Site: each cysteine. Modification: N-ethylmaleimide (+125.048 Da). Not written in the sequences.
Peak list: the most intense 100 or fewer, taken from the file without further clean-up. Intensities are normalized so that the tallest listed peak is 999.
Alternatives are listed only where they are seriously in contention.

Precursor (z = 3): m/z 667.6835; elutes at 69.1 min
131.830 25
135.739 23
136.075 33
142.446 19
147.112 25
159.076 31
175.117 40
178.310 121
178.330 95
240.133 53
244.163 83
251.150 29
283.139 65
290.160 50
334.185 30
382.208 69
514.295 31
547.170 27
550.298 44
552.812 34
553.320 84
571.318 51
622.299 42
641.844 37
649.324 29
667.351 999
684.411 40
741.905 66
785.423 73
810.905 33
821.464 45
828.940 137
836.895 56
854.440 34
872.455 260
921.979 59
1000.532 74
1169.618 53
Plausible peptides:
1) GTVSSSSLLNYAHLGPEIR	65%
2) GTVSSSSLLNYAHIGPEIR	35%
Leucine and isoleucine cannot be told apart here.
Observed mass: 2000.029 Da
Matched peaks for the leading candidate:
- 872.46: y16++
- 828.94: y15++
- 785.42: y14++
- 741.91: y13++
- 921.98: y17++
- 240.13: b3-H2O
- 1169.62: y10
- 571.32: y5
- 821.46: y7
- 175.12: y1
- 684.41: y6
- 641.84: y11++
- 136.08: immonium Y
- 159.08: b2
- 514.30: y4
- 334.19: y6-NH3++
- 251.15: internal HL

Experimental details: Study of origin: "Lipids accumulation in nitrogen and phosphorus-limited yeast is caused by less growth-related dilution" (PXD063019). Species in the dataset: Yarrowia lipolytica and Rhodotorula toruloides. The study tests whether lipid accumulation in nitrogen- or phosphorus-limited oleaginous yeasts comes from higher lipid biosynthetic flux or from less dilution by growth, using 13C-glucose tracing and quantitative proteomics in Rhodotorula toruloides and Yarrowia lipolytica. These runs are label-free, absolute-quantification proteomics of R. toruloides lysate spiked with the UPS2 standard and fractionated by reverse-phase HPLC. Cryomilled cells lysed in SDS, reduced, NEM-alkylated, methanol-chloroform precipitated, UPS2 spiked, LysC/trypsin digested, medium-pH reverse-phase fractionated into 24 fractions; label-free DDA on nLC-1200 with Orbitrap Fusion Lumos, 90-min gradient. Sample conditions: strain: IFO0880; material: cells; method: label-free data-dependent acquisition, Orbitrap Fusion Lumos. For digestion, trypsin was used. The experiment used HCD for fragmentation.